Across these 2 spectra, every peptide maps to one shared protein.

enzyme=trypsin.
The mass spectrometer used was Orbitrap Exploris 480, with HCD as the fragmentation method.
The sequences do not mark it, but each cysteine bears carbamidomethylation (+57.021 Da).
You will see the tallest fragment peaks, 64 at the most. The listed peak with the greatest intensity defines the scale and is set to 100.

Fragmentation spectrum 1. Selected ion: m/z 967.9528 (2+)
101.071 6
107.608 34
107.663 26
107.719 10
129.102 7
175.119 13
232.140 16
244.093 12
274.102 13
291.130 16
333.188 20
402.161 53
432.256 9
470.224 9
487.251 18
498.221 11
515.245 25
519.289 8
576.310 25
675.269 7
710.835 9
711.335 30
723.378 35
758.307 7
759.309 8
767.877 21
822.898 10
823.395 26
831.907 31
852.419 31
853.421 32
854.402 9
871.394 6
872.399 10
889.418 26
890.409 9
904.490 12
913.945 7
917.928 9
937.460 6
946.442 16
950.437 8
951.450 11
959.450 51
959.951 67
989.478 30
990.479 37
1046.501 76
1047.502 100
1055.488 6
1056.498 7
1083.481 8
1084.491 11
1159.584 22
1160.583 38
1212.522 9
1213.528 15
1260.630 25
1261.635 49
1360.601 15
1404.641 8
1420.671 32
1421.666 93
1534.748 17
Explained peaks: 101.071 -> Imm-Q; 175.119 -> y1; 232.140 -> y2; 244.093 -> int. DQ; 274.102 -> b3; 333.188 -> y3; 402.161 -> b4; 432.256 -> y4; 487.251 -> a5; 498.221 -> b5-NH3; 515.245 -> b5; 519.289 -> y5; 576.310 -> y6; 675.269 -> b6; 710.835 -> y13 2+; 723.378 -> y7; 758.307 -> b7-H2O; 822.898 -> y15-NH3 2+; 852.419 -> y8; 853.421 -> y8 13C; 871.394 -> b8-H2O; 989.478 -> y9; 990.479 -> y9 13C; 1046.501 -> y10; 1055.488 -> a10; 1056.498 -> a10 13C; 1083.481 -> b10; 1159.584 -> y11; 1212.522 -> b11; 1260.630 -> y12; 1420.671 -> y13
Rank 1: TGDQICTLGHEFGSVTGR (prob. 0.99)

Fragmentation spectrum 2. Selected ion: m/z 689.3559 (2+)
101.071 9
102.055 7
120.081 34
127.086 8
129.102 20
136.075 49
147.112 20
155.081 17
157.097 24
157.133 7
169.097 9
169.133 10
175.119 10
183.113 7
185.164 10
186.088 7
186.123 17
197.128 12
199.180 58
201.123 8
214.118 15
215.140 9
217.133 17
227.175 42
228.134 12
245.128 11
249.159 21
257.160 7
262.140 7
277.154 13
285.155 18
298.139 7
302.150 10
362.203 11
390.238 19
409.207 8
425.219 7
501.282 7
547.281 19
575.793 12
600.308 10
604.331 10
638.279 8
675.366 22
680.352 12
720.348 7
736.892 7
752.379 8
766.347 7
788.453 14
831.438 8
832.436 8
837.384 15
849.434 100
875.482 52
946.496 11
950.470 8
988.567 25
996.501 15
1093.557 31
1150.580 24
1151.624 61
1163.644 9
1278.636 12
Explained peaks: 102.055 -> Imm-E; 120.081 -> Imm-F; 129.102 -> a2; 147.112 -> y1; 157.097 -> b2; 186.088 -> int. GAG; 228.134 -> b3; 257.160 -> a4; 262.140 -> y2; 285.155 -> b4; 302.150 -> int. GPF; 409.207 -> y3; 425.219 -> y7 2+; 547.281 -> y9 2+; 575.793 -> y10 2+; 680.352 -> precursor-H2O 2+; 752.379 -> y6; 849.434 -> y7; 996.501 -> y8; 1093.557 -> y9; 1150.580 -> y10; 1278.636 -> y12
Rank 1: VGAGPFPTELFDK (prob. 0.99)
Probably co-isolated: IIYLSLAEINTK, charge 2, m/z 689.40; its peaks: 227.175 -> b2; 362.203 -> y3; 390.238 -> b3; 604.331 -> y5; 675.366 -> y6; 788.453 -> y7; 875.482 -> y8; 988.567 -> y9; 1151.624 -> y10

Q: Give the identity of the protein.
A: Adenylosuccinate synthetase (purA, A0A412Y5X7, Bacteroides intestinalis).

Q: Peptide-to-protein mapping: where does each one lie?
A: VGAGPFPTELFDK (270-282), TGDQICTLGHEFGSVTGR (283-300).

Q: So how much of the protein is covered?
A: Together they cover 31 out of 423 residues (7%).